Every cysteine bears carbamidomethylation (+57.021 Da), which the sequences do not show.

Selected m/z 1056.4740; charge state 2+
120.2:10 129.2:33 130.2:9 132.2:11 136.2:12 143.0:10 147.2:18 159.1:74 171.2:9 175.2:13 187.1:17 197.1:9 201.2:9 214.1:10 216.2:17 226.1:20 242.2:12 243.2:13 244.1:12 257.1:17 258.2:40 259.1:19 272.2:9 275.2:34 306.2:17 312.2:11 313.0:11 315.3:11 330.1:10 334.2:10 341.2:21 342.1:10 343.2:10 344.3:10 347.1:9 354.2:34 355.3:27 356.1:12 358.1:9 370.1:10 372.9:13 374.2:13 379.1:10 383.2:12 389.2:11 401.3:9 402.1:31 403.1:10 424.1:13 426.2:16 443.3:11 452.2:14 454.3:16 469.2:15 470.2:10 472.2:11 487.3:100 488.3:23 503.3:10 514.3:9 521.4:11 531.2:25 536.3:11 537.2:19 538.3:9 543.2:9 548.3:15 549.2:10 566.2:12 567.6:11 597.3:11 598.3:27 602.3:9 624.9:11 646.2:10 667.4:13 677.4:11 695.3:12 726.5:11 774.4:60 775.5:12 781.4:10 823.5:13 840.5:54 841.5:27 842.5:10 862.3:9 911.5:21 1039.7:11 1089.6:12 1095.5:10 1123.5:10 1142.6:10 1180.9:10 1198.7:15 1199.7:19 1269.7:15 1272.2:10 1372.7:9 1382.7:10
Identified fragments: y1 (147.2), y2 (275.2), y4 (487.3), y7 (840.5), y10 (1142.6), y11 (1199.7), b3 (216.2), b4 (402.1), y1-H2O (129.2), y2-NH3 (258.2), y5-NH3 (598.3), y7-NH3 (823.5), y12-NH3 (1269.7), y13-H2O (1382.7), b5-H2O (531.2), a4 (374.2), a5 (521.4), imm F (120.2), imm Y (136.2), imm W (159.1), b4 M+1 (403.1), y4 M+1 (488.3), y7 M+1 (841.5)
Best candidate: SGAWFYNSGSNTPQQPDQK
Probability: 99%
PTMs: none
Theoretical neutral mass: 2110.9344 Da
Intensity explained: 39%
Bond coverage: 8 of 18
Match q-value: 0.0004
Species: Rattus norvegicus
Precursor neutral mass: 2110.933 Da
Order not shown by the fragments: S1-A3, F5-S8, S10-T12, P13-Q15, P16-D17

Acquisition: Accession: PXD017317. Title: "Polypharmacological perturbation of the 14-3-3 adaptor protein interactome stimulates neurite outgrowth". Sample origin: Rattus norvegicus. Conditions of this sample: material: cortical neuron lysate; time: 7 days in vitro; extract: GST-14-3-3 epsilon pull-down. The enzyme used for digestion was trypsin. The data come from Orbitrap Fusion. Expect fragment mass errors of up to 0.5 m/z.